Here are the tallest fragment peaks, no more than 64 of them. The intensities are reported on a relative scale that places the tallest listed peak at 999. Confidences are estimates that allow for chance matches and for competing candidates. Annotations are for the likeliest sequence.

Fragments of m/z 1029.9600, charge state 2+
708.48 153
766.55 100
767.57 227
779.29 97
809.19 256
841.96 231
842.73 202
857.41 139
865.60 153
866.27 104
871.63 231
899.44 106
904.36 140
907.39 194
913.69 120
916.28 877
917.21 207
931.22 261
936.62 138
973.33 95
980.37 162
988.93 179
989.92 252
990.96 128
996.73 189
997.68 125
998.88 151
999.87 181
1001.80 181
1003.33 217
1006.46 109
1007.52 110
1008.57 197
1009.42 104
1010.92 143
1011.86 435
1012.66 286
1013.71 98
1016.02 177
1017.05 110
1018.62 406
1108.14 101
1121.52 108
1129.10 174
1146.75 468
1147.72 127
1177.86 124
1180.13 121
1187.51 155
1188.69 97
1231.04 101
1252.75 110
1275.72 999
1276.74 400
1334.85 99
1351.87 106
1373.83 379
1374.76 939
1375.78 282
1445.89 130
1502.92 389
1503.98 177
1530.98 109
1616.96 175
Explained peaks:
* 708.48 = y6
* 871.63 = y7 +Y
* 1018.62 = y8 +M(ox)
* 1146.75 = y9 +Q
* 1275.72 = y10 +E
* 1374.76 = y11 +V
* 1445.89 = y12 +A
* 1502.92 = y13 +G
* 1616.96 = y14 +N
* 809.19 = y14 2+
* 865.60 = y15 2+ +L
* 916.28 = y16 2+ +T
* 913.69 = b9
* 1351.87 = b12 +QM(ox)Y
* 766.55 = b8-H2O
* 767.57 = b8-NH3
* 1334.85 = b12-NH3
* 1147.72 = y9 iso1
* 1276.74 = y10 iso1
* 1375.78 = y11 iso1
* 1503.98 = y13 iso1
Match: DITLNGAVEQM(ox)YDEMASR (prob. 99%)
Error: +1.0 ppm | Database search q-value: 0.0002 | Protein: 60S ribosomal protein L18a (SELMODRAFT_227198, D8QN40) | Taxon: Selaginella moellendorffii | Observed mass: 2057.905 Da | Order not shown by the fragments: D1-I2, D13-R18

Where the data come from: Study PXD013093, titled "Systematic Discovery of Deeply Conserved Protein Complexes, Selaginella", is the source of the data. Sample from Selaginella moellendorffii. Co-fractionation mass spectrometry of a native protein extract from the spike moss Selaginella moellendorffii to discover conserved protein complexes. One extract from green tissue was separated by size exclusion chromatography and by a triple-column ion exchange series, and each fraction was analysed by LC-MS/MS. Experimental condition: run type: fraction series; material: green tissue; extract: native protein extract, size exclusion chromatography; fraction: SEC fraction 04. Cleavage enzyme: trypsin. These spectra were measured on Orbitrap Fusion Lumos. Low-resolution MS/MS; allow 0.5 m/z on fragment masses.